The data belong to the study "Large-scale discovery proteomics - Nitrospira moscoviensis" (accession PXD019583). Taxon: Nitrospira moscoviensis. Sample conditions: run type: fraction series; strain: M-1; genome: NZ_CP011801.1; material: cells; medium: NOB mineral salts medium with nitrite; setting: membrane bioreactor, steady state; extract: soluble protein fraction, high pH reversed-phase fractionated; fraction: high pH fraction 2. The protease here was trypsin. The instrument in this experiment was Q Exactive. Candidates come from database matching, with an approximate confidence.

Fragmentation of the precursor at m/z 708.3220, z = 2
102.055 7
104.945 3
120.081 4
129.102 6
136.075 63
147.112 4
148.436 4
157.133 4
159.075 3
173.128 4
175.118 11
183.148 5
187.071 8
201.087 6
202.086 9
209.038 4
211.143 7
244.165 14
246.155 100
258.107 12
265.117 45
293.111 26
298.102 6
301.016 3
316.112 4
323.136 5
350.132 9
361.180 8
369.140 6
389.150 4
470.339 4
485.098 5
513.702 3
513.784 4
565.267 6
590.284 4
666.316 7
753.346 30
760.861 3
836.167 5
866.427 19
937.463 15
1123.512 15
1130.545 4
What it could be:
  YEGEALSTGFN[+0.9840]AR, probability 99%
Modifications: deamidation on N11
Theoretical neutral mass: 1414.6365 Da
Precursor error: -5.0 ppm
Intensity explained: 75%
Backbone bonds with an ion: 10 of 12
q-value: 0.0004
Organism: Nitrospira moscoviensis
Precursor neutral mass: 1414.629 Da
What each peak is: 102.06 [Imm-E], 120.08 [Imm-F], 136.08 [Imm-Y], 159.08 [internal TG], 175.12 [y1], 187.07 [internal EG], 201.09 [internal EA], 246.16 [y2], 258.11 [internal GEA], 265.12 [a2], 293.11 [b2], 298.10 [internal EGE-H2O], 316.11 [internal EGE], 350.13 [b3], 361.18 [y3], 565.27 [y5], 666.32 [y6], 753.35 [y7], 866.43 [y8], 937.46 [y9]